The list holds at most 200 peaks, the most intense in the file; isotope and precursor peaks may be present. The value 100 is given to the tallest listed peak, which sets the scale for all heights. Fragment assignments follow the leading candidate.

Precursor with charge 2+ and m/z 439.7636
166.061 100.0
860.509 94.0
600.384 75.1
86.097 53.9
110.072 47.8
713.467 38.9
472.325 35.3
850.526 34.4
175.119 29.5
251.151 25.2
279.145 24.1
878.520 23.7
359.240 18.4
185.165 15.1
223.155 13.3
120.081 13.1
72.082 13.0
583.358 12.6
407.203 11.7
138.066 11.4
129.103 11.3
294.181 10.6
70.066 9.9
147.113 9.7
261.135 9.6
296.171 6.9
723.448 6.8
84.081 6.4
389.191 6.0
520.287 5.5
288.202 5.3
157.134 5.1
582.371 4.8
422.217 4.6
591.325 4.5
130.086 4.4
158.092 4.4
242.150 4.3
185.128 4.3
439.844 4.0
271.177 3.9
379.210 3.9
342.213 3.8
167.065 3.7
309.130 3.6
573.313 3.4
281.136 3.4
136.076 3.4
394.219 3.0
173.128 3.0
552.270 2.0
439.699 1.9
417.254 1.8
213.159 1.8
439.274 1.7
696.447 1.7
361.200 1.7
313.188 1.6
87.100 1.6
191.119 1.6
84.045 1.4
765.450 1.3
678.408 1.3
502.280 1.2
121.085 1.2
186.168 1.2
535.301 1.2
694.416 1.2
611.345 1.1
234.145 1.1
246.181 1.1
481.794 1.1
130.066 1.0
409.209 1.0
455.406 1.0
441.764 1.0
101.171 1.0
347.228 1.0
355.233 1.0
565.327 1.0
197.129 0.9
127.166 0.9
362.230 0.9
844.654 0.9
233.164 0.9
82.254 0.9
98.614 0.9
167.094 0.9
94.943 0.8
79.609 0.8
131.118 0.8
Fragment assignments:
  86.097 imm. L/I
  87.100 imm. L/I isotope
  136.076 imm. Y
  158.092 y1-NH3
  175.119 y1
  271.177 y2-NH3
  288.202 y2
  342.213 y3-NH3
  359.240 y3
  379.210 a3
  389.191 b3-H2O
  407.203 b3
  472.325 y4
  502.280 b4-H2O
  520.287 b4
  573.313 b5-H2O
  591.325 b5
  878.520 prec
Proposed sequence: YSRLALR
ID confidence: fairly confident, 95%
Chemical formula: C39H67N13O10; Precursor error: -0.8 ppm; Cleavages seen: 4 of 6; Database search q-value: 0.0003; Protein: Amidoligase enzyme (SMACR_00290, A0A8S9A952); Residues: 264-270; Observed mass: 877.513 Da; Order not fixed by the main ion series: Y1-R3

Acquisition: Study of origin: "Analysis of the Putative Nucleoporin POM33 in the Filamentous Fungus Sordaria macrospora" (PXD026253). The sample comes from Sordaria macrospora. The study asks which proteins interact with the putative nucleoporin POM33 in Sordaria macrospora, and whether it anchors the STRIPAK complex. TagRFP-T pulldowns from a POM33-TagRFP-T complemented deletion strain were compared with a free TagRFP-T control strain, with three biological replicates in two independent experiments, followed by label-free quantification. The sample: material: mycelium; medium: biomalt maize medium (BMM), liquid; time: 3 days growth; extract: anti-TagRFP-T pulldown, in-gel tryptic digest. The digesting enzyme was trypsin. The measurements were made on Q Exactive HF. The software merged each recognised isotope cluster into one peak at charge 1.